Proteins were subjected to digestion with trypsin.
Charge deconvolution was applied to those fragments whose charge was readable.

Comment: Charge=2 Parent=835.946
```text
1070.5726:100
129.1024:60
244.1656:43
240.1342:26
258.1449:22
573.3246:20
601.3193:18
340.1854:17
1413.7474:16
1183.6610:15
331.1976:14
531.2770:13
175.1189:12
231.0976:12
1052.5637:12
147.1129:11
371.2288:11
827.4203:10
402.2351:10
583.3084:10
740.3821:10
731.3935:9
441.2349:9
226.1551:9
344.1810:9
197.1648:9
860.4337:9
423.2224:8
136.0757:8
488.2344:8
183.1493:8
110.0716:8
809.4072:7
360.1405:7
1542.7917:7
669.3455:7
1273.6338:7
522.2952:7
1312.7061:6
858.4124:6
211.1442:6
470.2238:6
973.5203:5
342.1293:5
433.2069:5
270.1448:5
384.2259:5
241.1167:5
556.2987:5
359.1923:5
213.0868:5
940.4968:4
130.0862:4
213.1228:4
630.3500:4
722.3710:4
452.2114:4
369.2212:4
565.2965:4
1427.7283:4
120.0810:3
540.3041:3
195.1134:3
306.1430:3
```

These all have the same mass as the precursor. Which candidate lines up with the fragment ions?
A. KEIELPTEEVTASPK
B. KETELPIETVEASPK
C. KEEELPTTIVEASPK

Select B (KETELPIETVEASPK). b and y ions matched in the spectrum: 12 for A, 20 for B and 11 for C.

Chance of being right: 99%
Annotated peaks: y1-H2O at 129.10, y1-NH3 at 130.09, y1 at 147.11, internal-LP-CO at 183.15, internal-LP at 211.14, internal-ET-H2O at 213.09, y2-H2O at 226.16, internal-ET at 231.10, b2-H2O at 240.13, b2-NH3 at 241.12, y2 at 244.17, b2 at 258.14, y3 at 331.20, internal-ELP at 340.19, internal-ETE-H2O at 342.13, internal-TEL at 344.18, b3 at 359.19, internal-ETE at 360.14, y4-H2O at 384.23, y4 at 402.24, internal-TELP at 441.23, b4-H2O at 470.22, b4 at 488.23, y5 at 531.28, internal-PIETV at 540.30, a5 at 573.32, b5-H2O at 583.31, b5 at 601.32, y6 at 630.35, internal-PIETVE at 669.35, y7 at 731.39, y8 at 860.43, b8 at 940.50, y9 at 973.52, y10-H2O at 1052.56, y10 at 1070.57, y11 at 1183.66, y12 at 1312.71, y13 at 1413.75, b13 at 1427.73, y14 at 1542.79